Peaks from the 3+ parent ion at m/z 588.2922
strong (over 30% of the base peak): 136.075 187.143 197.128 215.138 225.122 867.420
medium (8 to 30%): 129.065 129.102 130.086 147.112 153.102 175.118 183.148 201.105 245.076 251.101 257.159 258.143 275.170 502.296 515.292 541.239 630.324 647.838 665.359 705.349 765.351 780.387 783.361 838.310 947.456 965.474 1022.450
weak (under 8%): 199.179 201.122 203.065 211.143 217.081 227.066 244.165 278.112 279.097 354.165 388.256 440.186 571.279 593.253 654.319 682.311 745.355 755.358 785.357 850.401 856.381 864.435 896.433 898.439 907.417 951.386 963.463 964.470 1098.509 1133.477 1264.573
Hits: {"[-17.0265]-QLEDGRTLSDYNIQK": "99%"}
Mods: cyclisation to pyroglutamate on the N-terminus
Mass error: +0.8 ppm
Share of listed intensity explained: 71%
Cleavages seen: 12 of 14
Annotated peaks: 129.10 = y1-H2O, 130.09 = y1-NH3, 136.08 = immonium Y, 147.11 = y1, 187.14 = internal-TL-CO, 197.13 = a2, 201.12 = internal-LS, 203.07 = internal-SD, 215.14 = internal-TL, 217.08 = internal-ED-CO, 225.12 = b2, 227.07 = internal-ED-H2O, 245.08 = internal-ED, 251.10 = internal-DY-CO, 257.16 = y2-H2O, 258.14 = y2-NH3, 275.17 = y2, 278.11 = internal-YN, 279.10 = internal-DY, 354.17 = b3, 388.26 = y3, 502.30 = y4, 541.24 = b10-NH3++, 647.84 = y11++, 654.32 = a6, 665.36 = y5, 682.31 = b6, 705.35 = y12++, 765.35 = b7-H2O, 780.39 = y6, 783.36 = b7, 867.42 = y7, 1098.51 = b10

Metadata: The specimen is from Saccharomyces cerevisiae. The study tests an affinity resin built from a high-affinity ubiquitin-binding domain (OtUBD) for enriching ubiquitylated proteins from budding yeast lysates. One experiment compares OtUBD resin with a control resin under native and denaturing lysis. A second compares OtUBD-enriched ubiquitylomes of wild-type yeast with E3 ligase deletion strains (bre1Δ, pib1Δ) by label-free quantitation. Recorded for this sample: material: whole cell lysate, affinity pulldown eluate; medium: YPD; time: mid-exponential phase. The digesting enzyme was trypsin. MS instrument: Q Exactive.